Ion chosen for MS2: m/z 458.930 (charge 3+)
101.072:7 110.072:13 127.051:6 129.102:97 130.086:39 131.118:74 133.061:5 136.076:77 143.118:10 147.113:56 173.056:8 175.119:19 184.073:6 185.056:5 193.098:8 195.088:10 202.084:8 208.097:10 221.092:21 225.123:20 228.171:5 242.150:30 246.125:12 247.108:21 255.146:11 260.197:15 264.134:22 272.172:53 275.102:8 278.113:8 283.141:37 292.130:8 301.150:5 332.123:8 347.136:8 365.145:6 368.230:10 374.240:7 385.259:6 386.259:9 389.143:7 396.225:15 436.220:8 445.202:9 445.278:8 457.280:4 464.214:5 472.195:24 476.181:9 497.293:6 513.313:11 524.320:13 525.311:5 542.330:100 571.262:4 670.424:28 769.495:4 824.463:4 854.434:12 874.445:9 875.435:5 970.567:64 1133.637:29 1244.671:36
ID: IQYGGSVKPANIK (99%)
Molecular formula: C62H103N17O18
Monoisotopic mass: 1373.7667 Da
Share of listed intensity explained: 64%
Backbone bonds with an ion: 10 of 12
From protein: Triosephosphate isomerase (tpiA, P27876)
Protein positions: 208-220
Organism: Bacillus subtilis
Observed mass: 1373.768 Da
Order not fixed by the main ion series: I1-Q2, G5-S6
Annotated peaks: y(5) = 542.330; y(1)-H2O = 129.102; imm Y = 136.076; y(10) = 970.567; y(1) = 147.113; y(1)-NH3 = 130.086; internal PAN = 283.141; y(12)-NH3 = 1244.671; b(2) = 242.150; y(11) = 1133.637; y(6) = 670.424; internal QY-CO = 264.134; internal YG = 221.092; b(2)-NH3 = 225.123; y(2) = 260.197; internal PANI = 396.225; internal QY = 292.130; internal GGS = 202.084; internal YG-CO = 193.098; y(4) = 445.278; internal YGG = 278.113; imm Q = 101.072; y(3) = 374.240; internal GGS-H2O = 184.073; internal YGGS = 365.145; internal VK = 228.171; internal GGSV = 301.150; y(7) = 769.495; y(9)++ = 457.280

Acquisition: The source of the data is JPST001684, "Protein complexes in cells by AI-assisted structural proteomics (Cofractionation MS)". Species: Bacillus subtilis subsp. subtilis str. 168. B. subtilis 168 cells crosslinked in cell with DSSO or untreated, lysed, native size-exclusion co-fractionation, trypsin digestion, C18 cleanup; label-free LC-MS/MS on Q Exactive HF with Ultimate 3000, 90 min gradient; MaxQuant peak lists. The sample: strain: 168. Protein cleavage by trypsin.